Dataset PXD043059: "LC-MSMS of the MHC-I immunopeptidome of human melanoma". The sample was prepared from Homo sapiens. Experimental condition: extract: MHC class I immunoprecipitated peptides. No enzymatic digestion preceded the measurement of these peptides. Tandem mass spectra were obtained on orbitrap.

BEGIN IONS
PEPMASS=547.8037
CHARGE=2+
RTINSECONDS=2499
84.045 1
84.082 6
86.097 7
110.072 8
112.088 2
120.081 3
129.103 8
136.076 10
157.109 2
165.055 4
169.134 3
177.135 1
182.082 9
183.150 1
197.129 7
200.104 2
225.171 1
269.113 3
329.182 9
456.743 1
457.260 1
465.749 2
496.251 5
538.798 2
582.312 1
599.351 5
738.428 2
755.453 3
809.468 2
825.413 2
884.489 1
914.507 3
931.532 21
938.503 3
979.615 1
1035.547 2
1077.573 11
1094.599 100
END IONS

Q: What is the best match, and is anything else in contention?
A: {"RLLTDRASY": 0.99}

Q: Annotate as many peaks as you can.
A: 1094.599 [prec], 136.076 [immonium Y], 182.082 [y1], 86.097 [immonium L/I], 599.351 [b5], 496.251 [y4], 269.113 [y2], 938.503 [y8], 755.453 [b6], 809.468 [b7-17], 825.413 [y7], 538.798 [prec-18^2], 738.428 [b6-17], 112.088 [immonium R-17], 457.260 [b8^2]

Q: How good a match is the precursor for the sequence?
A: m/z calculated: 547.8013. Resulting error: +4.4 ppm.

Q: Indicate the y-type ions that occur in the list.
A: y1, y2, y4, y7 and y8.